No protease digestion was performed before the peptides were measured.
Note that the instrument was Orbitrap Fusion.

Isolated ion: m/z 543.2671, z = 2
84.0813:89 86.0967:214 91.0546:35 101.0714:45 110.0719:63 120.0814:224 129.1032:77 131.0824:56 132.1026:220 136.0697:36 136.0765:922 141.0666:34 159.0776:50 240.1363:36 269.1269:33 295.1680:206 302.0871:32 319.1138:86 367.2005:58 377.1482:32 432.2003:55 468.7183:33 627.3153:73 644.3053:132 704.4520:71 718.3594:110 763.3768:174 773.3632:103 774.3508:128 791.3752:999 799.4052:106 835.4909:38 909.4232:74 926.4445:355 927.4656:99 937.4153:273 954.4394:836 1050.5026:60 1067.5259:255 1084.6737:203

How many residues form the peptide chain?
Residue count: 9.

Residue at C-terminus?
That is leucine or isoleucine (L/I).

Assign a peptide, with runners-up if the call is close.
GTQKDNFYL (confidence 0.99)

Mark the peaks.
132.1026	y1
295.1680	y2
799.4052	y6
927.4656	y7
159.0776	b2
644.3053	b6
791.3752	b7
954.4394	b8
141.0666	b2-18
269.1269	b3-18
773.3632	b7-18
774.3508	b7-17
937.4153	b8-17
468.7183	b8-18^2
131.0824	a2
763.3768	a7
926.4445	a8
377.1482	int(DNF)
84.0813	imm K-17
86.0967	imm L/I
101.0714	imm Q
120.0814	imm F
136.0765	imm Y

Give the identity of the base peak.
The annotation at m/z 791.3752 is b7, which stands for the first 7 residues (GTQKDNF), charge 1+.

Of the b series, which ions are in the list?
b2, b6, b7 and b8.